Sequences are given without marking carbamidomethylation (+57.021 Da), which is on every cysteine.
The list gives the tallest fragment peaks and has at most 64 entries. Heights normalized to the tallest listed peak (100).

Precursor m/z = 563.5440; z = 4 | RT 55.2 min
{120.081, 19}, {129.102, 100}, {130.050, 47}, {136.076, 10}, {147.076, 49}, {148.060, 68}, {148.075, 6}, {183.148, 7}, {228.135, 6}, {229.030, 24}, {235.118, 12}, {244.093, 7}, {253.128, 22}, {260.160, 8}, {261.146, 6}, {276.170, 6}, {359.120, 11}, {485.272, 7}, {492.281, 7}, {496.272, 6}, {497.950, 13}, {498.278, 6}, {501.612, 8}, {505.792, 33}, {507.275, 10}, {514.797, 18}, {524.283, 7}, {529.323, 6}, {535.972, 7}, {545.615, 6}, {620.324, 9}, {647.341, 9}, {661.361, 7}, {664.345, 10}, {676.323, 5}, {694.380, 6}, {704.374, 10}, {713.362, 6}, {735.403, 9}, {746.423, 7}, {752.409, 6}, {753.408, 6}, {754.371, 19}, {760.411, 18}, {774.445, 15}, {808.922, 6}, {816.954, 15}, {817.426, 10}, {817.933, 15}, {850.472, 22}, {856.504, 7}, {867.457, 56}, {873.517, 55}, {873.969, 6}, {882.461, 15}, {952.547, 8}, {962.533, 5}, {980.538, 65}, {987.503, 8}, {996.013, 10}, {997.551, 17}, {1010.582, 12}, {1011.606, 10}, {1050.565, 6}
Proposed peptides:
1. KVSELHQEVKNNLLNEDLE (90%)
Modifications: none
Molecular formula: C96H159N27O35
Calculated mass: 2250.1492 Da
Share of listed intensity explained: 22%
Backbone bonds with an ion: 7 of 18
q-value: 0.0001
Organism: Homo sapiens
Observed mass: 2250.147 Da
Residues the ladder does not order: K1-H6, Q7-V9, K10-L13, E16-D17
Annotated peaks:
130.050,y1-H2O
148.060,y1
261.146,y2
359.120,int. NED
485.272,int. QEVK
507.275,b13(3+)
664.345,b17(3+)
694.380,b6
760.411,b13(2+)
816.954,b14(2+)
873.969,b15(2+)
987.503,b17-NH3(2+)
996.013,b17(2+)
1050.565,b9
Likely co-fragmented peptide: KFGTINIVHP/2 at m/z 563.32, with y2 253.128, b2 276.170, b6 661.361, b7 774.445, y8 850.472, b8 873.517, y9 997.551, b9 1010.582

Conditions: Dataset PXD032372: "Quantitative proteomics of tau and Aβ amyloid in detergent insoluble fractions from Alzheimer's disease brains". organism=Homo sapiens. 1% sarkosyl extraction of frontal cortex, 100,000g pellet, trypsin or Lys-N digestion, stable isotope labelled standards, label-free LC-MS/MS on Orbitrap. The sample: material: frontal cortex; clinical group: Alzheimer's disease. Enzyme used for proteolysis: Lys-N. Acquired on Orbitrap Eclipse with HCD.